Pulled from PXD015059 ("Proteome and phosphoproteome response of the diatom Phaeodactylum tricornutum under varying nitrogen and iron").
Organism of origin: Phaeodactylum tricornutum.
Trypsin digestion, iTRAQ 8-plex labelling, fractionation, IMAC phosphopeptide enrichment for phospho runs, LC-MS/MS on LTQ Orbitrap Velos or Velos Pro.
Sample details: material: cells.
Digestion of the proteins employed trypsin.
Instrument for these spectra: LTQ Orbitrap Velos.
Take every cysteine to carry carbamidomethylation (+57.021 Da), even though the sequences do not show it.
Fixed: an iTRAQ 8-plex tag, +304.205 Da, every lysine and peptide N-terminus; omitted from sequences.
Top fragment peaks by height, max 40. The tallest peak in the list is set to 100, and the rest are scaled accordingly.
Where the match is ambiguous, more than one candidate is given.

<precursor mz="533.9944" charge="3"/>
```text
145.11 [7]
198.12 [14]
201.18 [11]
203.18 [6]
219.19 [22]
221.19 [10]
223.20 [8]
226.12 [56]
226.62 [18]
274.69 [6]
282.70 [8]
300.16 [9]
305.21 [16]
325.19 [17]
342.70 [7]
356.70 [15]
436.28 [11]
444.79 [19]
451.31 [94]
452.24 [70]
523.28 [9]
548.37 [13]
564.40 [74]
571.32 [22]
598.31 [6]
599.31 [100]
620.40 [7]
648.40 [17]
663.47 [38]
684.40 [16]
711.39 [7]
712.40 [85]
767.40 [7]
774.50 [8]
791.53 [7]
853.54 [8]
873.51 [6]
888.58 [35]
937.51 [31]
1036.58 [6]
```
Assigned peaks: 451.31 = y1 +K; 564.40 = y2 +I; 282.70 = y2^2; 663.47 = y3 +V; 791.53 = y4 +Q; 888.58 = y5 +P; 444.79 = y5^2; 452.24 = b1 +M[Oxidation]; 599.31 = b2 +F; 712.40 = b3 +L; 937.51 = b5 +PQ; 1036.58 = b6 +V; 774.50 = y4-NH3; 436.28 = y5-NH3^2; 648.40 = b3-CH4SO; 873.51 = b5-CH4SO; 571.32 = a2; 684.40 = a3; 198.12 = internal PQ-CO; 226.12 = internal PQ; 325.19 = internal PQV; 305.21 = intact tag
Assignment: M[Oxidation]FLPQVIK
ID confidence: 99%
Modifications: oxidation on M1; Elemental formula: C61[13C]14H126N16[15N]2O17S; Intensity explained: 81%; Cleavages seen: 7 of 7; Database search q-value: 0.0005; Protein: Methionine synthase (PTTT1_LOCUS31673, A0A8J9X531); Residues: 72-79